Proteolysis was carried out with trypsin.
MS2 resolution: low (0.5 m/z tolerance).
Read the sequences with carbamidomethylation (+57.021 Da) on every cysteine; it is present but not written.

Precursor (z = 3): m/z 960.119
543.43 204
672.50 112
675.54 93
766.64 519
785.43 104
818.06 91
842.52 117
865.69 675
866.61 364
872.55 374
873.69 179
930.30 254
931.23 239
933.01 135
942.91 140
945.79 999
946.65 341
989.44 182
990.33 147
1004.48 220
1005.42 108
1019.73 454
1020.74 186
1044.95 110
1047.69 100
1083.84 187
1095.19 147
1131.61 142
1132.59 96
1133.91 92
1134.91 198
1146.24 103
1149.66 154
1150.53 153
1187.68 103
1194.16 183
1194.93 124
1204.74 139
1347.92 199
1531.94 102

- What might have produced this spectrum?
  {"VTFTYTEFCPTPDNWFSIEPWLK": "99%"}

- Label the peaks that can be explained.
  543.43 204 y4
672.50 112 y5
675.54 93 unassigned
766.64 519 y12++
785.43 104 y6
818.06 91 unassigned
842.52 117 b7
865.69 675 y14++
866.61 364 unassigned
872.55 374 y7
873.69 179 y7 isotope
930.30 254 unassigned
931.23 239 unassigned
933.01 135 unassigned
942.91 140 unassigned
945.79 999 y15++
946.65 341 unassigned
989.44 182 b8
990.33 147 b8 isotope
1004.48 220 unassigned
1005.42 108 unassigned
1019.73 454 y8
1020.74 186 y8 isotope
1044.95 110 unassigned
1047.69 100 b17++
1083.84 187 y17++
1095.19 147 b18-H2O++
1131.61 142 b9-H2O
1132.59 96 b9-H2O isotope
1133.91 92 unassigned
1134.91 198 unassigned
1146.24 103 unassigned
1149.66 154 b9
1150.53 153 unassigned
1187.68 103 y9-H2O
1194.16 183 unassigned
1194.93 124 unassigned
1204.74 139 unassigned
1347.92 199 unassigned
1531.94 102 y12

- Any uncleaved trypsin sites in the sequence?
  None.

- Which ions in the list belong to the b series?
  b7, b8, b9 and b17.

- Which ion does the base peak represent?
  The peak at m/z 945.79 belongs to y15++, i.e. the last 15 residues (CPTPDNWFSIEPWLK), charge 2+.

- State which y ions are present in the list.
  y4, y5, y6, y7, y8, y12, y14, y15 and y17.